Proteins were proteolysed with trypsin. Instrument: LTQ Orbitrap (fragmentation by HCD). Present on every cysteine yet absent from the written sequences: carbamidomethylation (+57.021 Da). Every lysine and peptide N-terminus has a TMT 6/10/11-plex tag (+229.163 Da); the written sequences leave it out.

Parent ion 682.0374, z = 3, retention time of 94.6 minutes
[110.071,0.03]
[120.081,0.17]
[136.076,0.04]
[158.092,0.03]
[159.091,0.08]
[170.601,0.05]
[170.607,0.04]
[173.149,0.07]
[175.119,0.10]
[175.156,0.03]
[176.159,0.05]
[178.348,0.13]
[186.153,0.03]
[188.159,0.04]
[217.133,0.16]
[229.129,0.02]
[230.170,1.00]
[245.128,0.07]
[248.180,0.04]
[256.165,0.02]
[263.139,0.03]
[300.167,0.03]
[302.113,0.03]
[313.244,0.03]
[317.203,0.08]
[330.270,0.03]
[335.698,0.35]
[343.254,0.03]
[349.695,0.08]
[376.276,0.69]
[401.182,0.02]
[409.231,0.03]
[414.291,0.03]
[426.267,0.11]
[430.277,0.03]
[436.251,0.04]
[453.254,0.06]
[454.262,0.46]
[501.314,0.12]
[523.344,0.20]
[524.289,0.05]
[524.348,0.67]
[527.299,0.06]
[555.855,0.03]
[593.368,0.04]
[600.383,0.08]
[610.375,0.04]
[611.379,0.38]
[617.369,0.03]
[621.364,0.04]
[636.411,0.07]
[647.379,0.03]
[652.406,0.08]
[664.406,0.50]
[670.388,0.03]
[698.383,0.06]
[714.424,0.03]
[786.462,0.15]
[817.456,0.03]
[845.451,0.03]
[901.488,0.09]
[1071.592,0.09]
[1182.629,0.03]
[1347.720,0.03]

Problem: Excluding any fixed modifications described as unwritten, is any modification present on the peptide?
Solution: No.

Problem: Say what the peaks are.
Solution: 175.119 [y1], 430.277 [y4], 501.314 [y5], 600.383 [y6], 786.462 [y7], 901.488 [y8], 1071.592 [y10], 317.203 [b1], 454.262 [b2], 698.383 [b4], 349.695 [b4++], 845.451 [b5], 158.092 [y1-NH3], 229.129 [y2-NH3], 300.167 [y3-NH3], 527.299 [y10-H2O++], 1182.629 [y11-NH3], 436.251 [b2-H2O], 426.267 [a2], 670.388 [a4], 817.456 [a5], 256.165 [internal ALA], 401.182 [internal DWV], 110.071 [imm(H)], 120.081 [imm(F)], 159.091 [imm(W)], 230.170 [tag ion]

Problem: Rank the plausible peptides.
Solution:
1. SHPFFQGLDWVALAAR, high

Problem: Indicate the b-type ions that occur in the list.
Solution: b1, b2, b4 and b5.

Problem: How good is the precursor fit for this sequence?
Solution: Error in ppm: +0.5 (calculated m/z 682.0370).

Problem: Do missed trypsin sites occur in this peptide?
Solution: Count: 0.

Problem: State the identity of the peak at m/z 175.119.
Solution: m/z 175.119 corresponds to y1, i.e. the last residue (R), charge 1+.